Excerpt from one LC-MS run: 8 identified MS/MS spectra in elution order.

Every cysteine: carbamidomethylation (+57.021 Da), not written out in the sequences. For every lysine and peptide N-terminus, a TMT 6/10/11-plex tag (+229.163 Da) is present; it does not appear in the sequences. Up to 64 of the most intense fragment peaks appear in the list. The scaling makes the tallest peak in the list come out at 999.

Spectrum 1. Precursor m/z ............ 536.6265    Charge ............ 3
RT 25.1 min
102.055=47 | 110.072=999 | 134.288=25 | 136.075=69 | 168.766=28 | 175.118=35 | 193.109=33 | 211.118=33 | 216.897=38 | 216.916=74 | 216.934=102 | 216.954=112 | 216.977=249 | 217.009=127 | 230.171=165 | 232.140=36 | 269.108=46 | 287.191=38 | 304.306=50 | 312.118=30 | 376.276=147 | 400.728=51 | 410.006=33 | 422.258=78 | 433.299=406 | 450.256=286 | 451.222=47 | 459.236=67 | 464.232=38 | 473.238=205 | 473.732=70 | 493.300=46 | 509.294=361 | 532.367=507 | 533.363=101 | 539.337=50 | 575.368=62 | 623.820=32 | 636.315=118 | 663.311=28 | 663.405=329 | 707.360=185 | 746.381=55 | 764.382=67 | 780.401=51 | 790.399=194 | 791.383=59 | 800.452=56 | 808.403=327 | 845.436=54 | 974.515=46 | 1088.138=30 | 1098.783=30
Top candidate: DAGYATHMVGK (0.99)
Annotation: immonium H 110.072 | immonium Y 136.075 | intact tag 230.171 | int. HM 269.108 | y1 376.276 | y5^2 400.728 | y2 433.299 | b7-18^2 464.232 | b7^2 473.238 | y3 532.367 | y10-17^2 623.820 | b4 636.315 | y4 663.405 | b5 707.360 | b6-18 790.399 | y5 800.452 | b6 808.403

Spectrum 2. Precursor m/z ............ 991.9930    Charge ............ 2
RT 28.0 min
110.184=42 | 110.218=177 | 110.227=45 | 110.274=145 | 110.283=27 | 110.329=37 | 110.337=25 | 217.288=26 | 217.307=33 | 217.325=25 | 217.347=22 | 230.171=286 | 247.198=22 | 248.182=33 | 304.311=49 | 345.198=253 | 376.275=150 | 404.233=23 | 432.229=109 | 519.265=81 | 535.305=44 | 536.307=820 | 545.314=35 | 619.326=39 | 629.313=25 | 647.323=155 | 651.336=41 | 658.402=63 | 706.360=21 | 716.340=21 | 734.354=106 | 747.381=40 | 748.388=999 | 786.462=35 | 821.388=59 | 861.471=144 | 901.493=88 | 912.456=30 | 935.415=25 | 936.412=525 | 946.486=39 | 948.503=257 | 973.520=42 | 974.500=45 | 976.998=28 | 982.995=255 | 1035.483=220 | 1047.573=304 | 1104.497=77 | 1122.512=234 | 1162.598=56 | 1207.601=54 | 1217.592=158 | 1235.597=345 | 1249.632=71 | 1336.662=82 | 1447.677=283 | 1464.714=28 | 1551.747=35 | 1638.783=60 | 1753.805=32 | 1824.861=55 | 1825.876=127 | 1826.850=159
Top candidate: DSSQSSDVSLPDCK (0.99)
Annotation: intact tag 230.171 | b1 345.198 | y1 376.275 | a2 404.233 | b2 432.229 | b3 519.265 | y2 536.307 | a4 619.326 | b4-18 629.313 | b4 647.323 | y3 651.336 | a5 706.360 | b5-18 716.340 | b5 734.354 | y4 748.388 | b6 821.388 | y5 861.471 | b7 936.412 | y6 948.503 | prec-18^2 982.995 | b8 1035.483 | y7 1047.573 | b9-18 1104.497 | b9 1122.512 | y8 1162.598 | a10 1207.601 | b10-18 1217.592 | b10 1235.597 | y9 1249.632 | y10 1336.662 | b12 1447.677 | y11 1464.714 | y12 1551.747 | y13 1638.783

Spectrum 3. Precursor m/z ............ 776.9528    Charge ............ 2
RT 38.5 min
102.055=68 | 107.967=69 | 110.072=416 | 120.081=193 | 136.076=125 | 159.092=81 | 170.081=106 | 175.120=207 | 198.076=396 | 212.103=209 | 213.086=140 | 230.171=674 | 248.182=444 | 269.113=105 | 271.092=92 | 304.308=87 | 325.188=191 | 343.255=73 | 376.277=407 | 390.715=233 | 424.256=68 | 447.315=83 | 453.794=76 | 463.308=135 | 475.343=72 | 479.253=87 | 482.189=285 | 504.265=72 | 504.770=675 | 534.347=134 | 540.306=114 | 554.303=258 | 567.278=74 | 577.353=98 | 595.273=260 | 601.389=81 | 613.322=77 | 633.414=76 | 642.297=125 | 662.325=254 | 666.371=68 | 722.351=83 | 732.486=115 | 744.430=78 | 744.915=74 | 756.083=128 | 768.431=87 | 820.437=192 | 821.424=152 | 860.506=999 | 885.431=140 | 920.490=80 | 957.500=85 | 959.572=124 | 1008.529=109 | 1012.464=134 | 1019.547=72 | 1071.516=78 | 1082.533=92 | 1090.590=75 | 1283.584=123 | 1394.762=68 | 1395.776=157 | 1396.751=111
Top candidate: GFCQVVVASK (0.90)
Annotation: immonium F 120.081 | intact tag 230.171 | y1 376.277 | y2 463.308 | y3 534.347 | y4 633.414 | b4 722.351 | y5 732.486 | prec-17^2 768.431 | b5 821.424 | b6 920.490 | b7 1019.547 | b8 1090.590

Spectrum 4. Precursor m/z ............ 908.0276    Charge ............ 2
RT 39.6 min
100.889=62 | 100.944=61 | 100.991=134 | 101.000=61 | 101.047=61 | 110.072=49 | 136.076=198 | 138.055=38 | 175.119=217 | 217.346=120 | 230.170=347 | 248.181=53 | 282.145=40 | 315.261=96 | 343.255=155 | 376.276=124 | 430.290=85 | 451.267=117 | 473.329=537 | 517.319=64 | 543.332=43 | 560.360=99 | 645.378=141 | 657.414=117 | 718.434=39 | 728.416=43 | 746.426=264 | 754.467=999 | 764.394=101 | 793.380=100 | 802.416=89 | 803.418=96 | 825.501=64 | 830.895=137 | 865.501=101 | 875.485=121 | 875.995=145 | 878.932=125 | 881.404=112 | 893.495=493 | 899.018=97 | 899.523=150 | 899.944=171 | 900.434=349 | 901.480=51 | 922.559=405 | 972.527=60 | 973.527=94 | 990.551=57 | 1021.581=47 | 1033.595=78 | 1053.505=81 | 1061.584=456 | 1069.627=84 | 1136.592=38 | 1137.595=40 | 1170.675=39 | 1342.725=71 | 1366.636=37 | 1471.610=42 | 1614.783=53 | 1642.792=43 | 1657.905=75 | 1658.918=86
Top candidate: ISSQTFPAPPSPK (0.99)
Annotation: intact tag 230.170 | int. PPS 282.145 | a1 315.261 | b1 343.255 | y1 376.276 | b2 430.290 | y2 473.329 | b3 517.319 | y3-17 543.332 | y3 560.360 | b4 645.378 | y4 657.414 | a5 718.434 | b5-18 728.416 | b5 746.426 | y5 754.467 | y6 825.501 | a6 865.501 | b6-18 875.485 | b6 893.495 | prec-18^2 899.018 | prec-18^2 13C 899.523 | y7 922.559 | b7-17 973.527 | b7 990.551 | a8 1033.595 | b8 1061.584 | y8 1069.627 | y9 1170.675 | b11 1342.725

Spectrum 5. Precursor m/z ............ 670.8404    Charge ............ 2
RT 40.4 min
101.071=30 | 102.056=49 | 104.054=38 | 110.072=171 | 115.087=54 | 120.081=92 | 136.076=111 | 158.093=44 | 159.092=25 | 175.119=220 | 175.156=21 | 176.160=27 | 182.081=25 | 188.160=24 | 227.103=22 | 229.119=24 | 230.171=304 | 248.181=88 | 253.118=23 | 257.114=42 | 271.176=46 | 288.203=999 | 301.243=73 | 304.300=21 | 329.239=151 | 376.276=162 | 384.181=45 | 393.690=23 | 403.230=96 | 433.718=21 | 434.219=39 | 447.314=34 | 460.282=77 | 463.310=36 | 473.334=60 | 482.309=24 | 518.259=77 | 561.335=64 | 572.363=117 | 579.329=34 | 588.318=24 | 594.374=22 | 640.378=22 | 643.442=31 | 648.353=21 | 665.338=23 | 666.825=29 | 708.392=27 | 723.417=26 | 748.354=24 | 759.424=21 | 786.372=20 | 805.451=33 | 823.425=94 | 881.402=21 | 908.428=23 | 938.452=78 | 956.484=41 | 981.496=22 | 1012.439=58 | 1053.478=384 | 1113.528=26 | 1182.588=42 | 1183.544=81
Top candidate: VMTFDDDIR (0.99)
Annotation: immonium M 104.054 | immonium F 120.081 | y1-17 158.093 | y1 175.119 | int. DI 229.119 | intact tag 230.171 | y2-17 271.176 | y2 288.203 | a1 301.243 | b1 329.239 | y3 403.230 | b2 460.282 | y4 518.259 | b3 561.335 | b4 708.392 | b5 823.425 | y7 881.402 | b6 938.452 | y8 1012.439 | b7 1053.478

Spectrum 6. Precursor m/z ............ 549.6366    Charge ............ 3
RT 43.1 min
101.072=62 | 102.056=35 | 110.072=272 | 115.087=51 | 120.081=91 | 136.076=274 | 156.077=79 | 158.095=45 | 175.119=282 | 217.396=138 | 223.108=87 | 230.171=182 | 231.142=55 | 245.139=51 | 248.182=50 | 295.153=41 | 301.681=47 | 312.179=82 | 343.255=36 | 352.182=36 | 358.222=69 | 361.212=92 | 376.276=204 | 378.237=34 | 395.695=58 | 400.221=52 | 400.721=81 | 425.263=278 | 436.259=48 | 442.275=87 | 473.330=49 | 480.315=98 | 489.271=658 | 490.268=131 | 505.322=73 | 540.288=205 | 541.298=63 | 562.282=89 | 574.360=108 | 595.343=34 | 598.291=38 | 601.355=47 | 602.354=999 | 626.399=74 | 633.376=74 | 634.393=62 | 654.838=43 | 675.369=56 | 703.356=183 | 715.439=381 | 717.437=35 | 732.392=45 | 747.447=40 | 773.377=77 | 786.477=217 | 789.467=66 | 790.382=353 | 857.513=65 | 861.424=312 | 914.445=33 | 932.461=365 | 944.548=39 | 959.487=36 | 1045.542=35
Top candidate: MQLLAASYDLHR (0.99)
Annotation: immonium Q 101.072 | immonium H 110.072 | immonium Y 136.076 | y1-17 158.095 | y1 175.119 | intact tag 230.171 | y2-17 295.153 | y2 312.179 | y5^2 352.182 | b1 361.212 | y6^2 395.695 | y3 425.263 | b2 489.271 | y4 540.288 | a3 574.360 | b3 602.354 | y5 703.356 | b4 715.439 | b5 786.477 | y6 790.382 | b6 857.513 | y7 861.424 | y8-18 914.445 | y8 932.461 | b7 944.548 | y9 1045.542

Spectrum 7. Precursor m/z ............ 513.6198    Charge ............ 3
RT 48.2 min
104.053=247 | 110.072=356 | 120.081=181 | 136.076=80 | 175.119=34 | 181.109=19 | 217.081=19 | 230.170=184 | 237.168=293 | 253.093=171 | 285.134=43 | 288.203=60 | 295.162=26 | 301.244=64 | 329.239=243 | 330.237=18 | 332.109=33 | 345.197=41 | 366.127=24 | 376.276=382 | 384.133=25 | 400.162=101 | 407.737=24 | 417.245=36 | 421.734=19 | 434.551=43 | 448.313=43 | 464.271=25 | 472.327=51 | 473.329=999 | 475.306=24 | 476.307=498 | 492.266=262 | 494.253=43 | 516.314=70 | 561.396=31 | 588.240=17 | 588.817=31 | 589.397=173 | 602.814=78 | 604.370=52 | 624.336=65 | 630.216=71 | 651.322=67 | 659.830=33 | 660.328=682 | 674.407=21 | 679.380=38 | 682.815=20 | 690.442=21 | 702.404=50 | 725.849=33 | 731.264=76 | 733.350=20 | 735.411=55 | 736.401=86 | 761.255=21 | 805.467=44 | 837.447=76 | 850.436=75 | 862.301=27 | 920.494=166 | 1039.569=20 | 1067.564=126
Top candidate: DFPLTGYVELR (0.99)
Annotation: immonium F 120.081 | immonium Y 136.076 | y1 175.119 | intact tag 230.170 | y2 288.203 | b1 345.197 | y3 417.245 | a2 464.271 | b2 492.266 | y4 516.314 | a4 674.407 | y5 679.380 | b4 702.404 | y6 736.401 | y7 837.447
Likely interfering peptide: VFITDDFHDMMPK [z=4] - y1 376.276 | y2 473.329 | b2 476.307 | y3 604.370 | b4 690.442 | y4 735.411 | b5 805.467 | y5 850.436 | b6 920.494 | b7 1067.564

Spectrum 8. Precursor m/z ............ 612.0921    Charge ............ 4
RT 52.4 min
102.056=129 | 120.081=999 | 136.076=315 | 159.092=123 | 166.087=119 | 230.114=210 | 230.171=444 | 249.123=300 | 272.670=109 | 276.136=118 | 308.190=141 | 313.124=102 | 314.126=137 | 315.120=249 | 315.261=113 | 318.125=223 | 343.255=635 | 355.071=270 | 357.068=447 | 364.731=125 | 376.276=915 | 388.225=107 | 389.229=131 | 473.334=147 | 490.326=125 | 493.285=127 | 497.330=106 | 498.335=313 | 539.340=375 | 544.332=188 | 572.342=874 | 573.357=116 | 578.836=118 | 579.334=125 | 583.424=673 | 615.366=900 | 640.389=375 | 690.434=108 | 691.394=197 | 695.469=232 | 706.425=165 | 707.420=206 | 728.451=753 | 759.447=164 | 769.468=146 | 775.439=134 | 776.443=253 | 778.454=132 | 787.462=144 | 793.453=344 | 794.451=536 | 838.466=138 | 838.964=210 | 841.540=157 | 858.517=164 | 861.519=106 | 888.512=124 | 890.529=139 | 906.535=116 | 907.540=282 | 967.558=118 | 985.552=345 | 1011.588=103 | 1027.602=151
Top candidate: SVQALIADFQGTPTFTYK (0.99)
Annotation: immonium F 120.081 | immonium Y 136.076 | intact tag 230.171 | y1 376.276 | y6^2 493.285 | y2 539.340 | b3 544.332 | b4 615.366 | y3 640.389 | b5 728.451 | y4 787.462 | b6 841.540 | y5 888.512 | y6-18 967.558 | y6 985.552 | b8 1027.602

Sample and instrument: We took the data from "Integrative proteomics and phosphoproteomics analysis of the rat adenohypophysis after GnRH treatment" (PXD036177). Organism of origin: Rattus norvegicus. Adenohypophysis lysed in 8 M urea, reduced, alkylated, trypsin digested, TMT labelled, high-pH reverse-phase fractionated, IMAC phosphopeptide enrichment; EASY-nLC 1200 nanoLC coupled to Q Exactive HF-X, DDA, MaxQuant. Digestion protease: trypsin. Fragmentation used: HCD.